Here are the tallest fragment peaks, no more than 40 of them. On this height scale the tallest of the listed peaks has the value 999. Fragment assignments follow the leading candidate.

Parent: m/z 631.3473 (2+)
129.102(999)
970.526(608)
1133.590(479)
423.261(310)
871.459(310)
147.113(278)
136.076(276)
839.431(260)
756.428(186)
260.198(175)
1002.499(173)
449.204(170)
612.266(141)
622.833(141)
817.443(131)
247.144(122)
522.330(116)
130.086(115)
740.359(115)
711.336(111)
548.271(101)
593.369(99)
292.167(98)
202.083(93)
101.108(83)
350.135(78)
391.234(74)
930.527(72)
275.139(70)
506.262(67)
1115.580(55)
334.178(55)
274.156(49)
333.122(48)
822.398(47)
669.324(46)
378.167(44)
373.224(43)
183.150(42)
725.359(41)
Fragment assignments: 147.113 -> y1; 260.198 -> y2; 423.261 -> y3; 522.330 -> y4; 593.369 -> y5; 756.428 -> y6; 871.459 -> y7; 970.526 -> y8; 1133.590 -> y9; 292.167 -> b2; 391.234 -> b3; 506.262 -> b4; 669.324 -> b5; 740.359 -> b6; 839.431 -> b7; 1002.499 -> b8; 1115.580 -> b9; 129.102 -> y1-18; 130.086 -> y1-17; 274.156 -> b2-18; 275.139 -> b2-17; 373.224 -> b3-18; 822.398 -> b7-17; 101.108 -> a1; 622.833 -> precursor-17^2; 334.178 -> int(YAV); 350.135 -> int(DYA); 378.167 -> int(YVD); 449.204 -> int(VDYA); 136.076 -> imm(Y)
Leading candidate: KYVDYAVYLK
ID confidence: 99%
Mods: none
Formula: C62H92N12O16
Theoretical neutral mass: 1260.6754 Da
Error: +3.7 ppm
Matched intensity: 86%
Bonds covered: 9 of 9
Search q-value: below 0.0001
Source protein: Hydroxymethylglutaryl-CoA synthase (MMP1211, Q6LXY3)
Location: 333-342
Species: Methanococcus maripaludis
Neutral mass: 1260.680 Da
Order taken from the database: none

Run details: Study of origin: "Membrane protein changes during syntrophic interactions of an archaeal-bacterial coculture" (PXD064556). The study covers Nitratidesulfovibrio vulgaris str. Hildenborough and Methanococcus maripaludis S2. Sample conditions: treatment: monoculture; material: whole cells; medium: CCMA medium, anaerobic, 37 °C; time: stationary phase. Cleaved with trypsin. Fragmentation: HCD; instrument: Orbitrap Exploris 480.